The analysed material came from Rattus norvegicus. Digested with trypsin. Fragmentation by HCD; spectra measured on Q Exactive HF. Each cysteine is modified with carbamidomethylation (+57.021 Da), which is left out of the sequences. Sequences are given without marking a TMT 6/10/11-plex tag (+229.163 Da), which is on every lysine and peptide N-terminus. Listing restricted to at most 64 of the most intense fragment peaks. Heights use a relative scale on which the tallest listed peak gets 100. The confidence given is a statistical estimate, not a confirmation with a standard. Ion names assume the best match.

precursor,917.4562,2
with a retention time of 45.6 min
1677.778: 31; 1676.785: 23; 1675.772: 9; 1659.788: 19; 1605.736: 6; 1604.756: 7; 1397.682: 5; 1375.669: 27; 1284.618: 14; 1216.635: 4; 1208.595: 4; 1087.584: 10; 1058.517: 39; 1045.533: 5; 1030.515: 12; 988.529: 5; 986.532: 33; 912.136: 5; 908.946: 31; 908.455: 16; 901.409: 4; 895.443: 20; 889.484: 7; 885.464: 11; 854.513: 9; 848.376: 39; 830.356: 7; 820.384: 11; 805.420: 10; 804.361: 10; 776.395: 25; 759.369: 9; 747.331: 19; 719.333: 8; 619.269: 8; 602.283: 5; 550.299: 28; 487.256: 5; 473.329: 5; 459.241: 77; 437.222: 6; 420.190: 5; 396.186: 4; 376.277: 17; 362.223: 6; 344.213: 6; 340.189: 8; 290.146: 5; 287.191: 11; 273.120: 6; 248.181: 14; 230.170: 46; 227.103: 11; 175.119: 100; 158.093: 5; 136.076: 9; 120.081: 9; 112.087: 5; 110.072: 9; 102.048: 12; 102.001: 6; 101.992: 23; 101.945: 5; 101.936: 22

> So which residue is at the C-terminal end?
Arginine [R].

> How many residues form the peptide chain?
Number of residues: 14.

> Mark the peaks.
175.119,y1 +R
290.146,y2 +D
550.299,y4 +LF
776.395,y6 +PE
889.484,y7 +L
986.532,y8 +P
1087.584,y9 +T
1375.669,y11 +CQ
287.191,b1 +G
344.213,b2 +G
459.241,b3 +D
619.269,b4 +C
747.331,b5 +Q
848.376,b6 +T
1058.517,b8 +PL
1284.618,b10 +PE
1397.682,b11 +L
1659.788,b13 +FD
158.093,y1-NH3
273.120,y2-NH3
420.190,y3-NH3
759.369,y6-NH3
719.333,a5
820.384,a6
1030.515,a8
908.455,p-H2O^2+
908.946,p-NH3^2+
227.103,internal-PE
340.189,internal-LPE
487.256,internal-PELF
602.283,internal-PELFD
112.087,imm. R-NH3
120.081,imm. F
230.170,cleaved tag

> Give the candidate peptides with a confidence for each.
GGDCQTPLPELFDR - confident

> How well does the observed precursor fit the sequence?
The calculated m/z equals 917.4538; accordingly, the error equals +2.6 ppm.

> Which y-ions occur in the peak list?
y1, y2, y4, y6, y7, y8, y9 and y11.

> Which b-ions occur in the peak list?
b1, b2, b3, b4, b5, b6, b8, b10, b11 and b13.

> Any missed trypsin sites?
No missed cleavages.